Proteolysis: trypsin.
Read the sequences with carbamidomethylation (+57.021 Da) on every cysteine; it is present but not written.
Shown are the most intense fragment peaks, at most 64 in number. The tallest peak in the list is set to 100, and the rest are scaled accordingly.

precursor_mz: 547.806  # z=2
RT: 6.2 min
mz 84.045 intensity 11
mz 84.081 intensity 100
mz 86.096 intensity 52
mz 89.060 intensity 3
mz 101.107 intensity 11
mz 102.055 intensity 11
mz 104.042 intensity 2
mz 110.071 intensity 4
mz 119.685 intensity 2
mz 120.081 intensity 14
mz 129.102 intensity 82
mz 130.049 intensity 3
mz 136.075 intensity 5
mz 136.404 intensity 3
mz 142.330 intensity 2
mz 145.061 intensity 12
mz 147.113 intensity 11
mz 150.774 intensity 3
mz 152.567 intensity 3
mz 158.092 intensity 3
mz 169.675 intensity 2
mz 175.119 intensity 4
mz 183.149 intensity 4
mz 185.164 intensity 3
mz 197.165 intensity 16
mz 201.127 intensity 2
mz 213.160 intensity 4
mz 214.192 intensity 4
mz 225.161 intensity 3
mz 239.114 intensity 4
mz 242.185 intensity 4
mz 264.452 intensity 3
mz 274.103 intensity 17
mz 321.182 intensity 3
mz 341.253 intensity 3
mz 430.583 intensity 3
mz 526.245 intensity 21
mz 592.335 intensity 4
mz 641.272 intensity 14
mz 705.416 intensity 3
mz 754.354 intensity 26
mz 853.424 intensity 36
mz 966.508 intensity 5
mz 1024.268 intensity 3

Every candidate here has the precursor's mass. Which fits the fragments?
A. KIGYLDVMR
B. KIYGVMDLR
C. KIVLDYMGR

It is C, KIVLDYMGR. Counting the matched b and y ions gives 4 for A, 4 for B and 8 for C.

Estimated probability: 0.99
Ion assignments: 84.08 (immonium K-NH3); 86.10 (immonium L/I); 101.11 (a1+); 136.08 (immonium Y); 158.09 (y1-NH3+); 175.12 (y1+); 214.19 (a2+); 225.16 (b2-NH3+); 242.19 (b2+); 341.25 (b3+); 526.25 (y4+); 641.27 (y5+); 754.35 (y6+); 853.42 (y7+); 966.51 (y8+)